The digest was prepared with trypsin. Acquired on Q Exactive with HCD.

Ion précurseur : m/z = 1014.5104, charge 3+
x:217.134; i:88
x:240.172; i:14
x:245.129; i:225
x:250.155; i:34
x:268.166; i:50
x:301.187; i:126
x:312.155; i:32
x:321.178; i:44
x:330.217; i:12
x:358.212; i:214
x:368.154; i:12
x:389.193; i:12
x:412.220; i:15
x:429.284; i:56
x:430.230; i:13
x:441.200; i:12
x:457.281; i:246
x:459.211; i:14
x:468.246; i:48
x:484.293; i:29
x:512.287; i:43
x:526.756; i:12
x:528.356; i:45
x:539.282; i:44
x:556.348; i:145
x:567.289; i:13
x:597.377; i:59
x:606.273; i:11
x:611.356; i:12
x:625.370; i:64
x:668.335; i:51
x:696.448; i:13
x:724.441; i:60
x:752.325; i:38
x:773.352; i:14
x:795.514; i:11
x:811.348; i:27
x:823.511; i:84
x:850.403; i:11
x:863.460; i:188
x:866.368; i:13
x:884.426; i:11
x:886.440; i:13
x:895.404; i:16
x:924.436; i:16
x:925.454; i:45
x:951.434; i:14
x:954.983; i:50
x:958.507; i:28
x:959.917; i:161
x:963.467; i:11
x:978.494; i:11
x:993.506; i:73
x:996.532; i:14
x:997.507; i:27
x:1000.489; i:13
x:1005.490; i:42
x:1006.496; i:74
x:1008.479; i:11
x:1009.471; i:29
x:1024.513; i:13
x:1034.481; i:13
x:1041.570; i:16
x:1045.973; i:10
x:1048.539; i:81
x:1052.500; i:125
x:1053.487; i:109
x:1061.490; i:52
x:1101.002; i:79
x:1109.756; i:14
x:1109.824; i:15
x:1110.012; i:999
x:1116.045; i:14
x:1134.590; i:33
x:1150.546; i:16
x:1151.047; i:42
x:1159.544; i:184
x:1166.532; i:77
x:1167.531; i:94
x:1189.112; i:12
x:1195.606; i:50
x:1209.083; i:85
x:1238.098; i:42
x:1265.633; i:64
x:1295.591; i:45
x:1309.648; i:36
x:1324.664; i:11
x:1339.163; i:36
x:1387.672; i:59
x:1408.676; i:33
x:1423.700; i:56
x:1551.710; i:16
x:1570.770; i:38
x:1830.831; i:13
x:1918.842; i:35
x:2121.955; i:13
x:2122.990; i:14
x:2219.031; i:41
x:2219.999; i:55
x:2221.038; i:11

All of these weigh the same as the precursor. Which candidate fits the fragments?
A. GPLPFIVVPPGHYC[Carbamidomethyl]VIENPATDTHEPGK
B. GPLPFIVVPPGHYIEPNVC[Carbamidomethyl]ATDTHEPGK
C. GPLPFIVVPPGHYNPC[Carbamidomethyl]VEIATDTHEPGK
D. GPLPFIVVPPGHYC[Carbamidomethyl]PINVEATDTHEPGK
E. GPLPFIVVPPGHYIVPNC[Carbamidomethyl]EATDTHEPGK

Option: A; peptide: GPLPFIVVPPGHYC[Carbamidomethyl]VIENPATDTHEPGK. b and y ions matched in the spectrum: 25 for A, 21 for B, 21 for C, 21 for D and 21 for E.

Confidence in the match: high
Interpreted peaks:
ion	m/z
internal PF-CO	217.134
a3	240.172
internal PF	245.129
b3-H2O	250.155
b3	268.166
y3	301.187
internal LPF	358.212
internal THE	368.154
internal PPGH	389.193
y4-H2O	412.220
y4	430.230
internal PFIV	457.281
a5	484.293
b5	512.287
y10^2	526.756
internal PFIVV	556.348
y5	567.289
a6	597.377
b6	625.370
y6	668.335
a7	696.448
b7	724.441
a8	795.514
b8	823.511
y8	884.426
y25^3	925.454
y10-H2O	1034.481
y10	1052.500
y19^2	1061.490
y20-H2O^2	1101.002
y20^2	1110.012
y21-H2O^2	1150.546
y21-NH3^2	1151.047
y21^2	1159.544
y11	1166.532
y11 13C	1167.531
y22^2	1209.083
y23^2	1265.633
y12	1295.591
y24^2	1339.163
y25^2	1387.672
y13	1408.676
y16	1830.831
y19	2121.955
y20	2219.031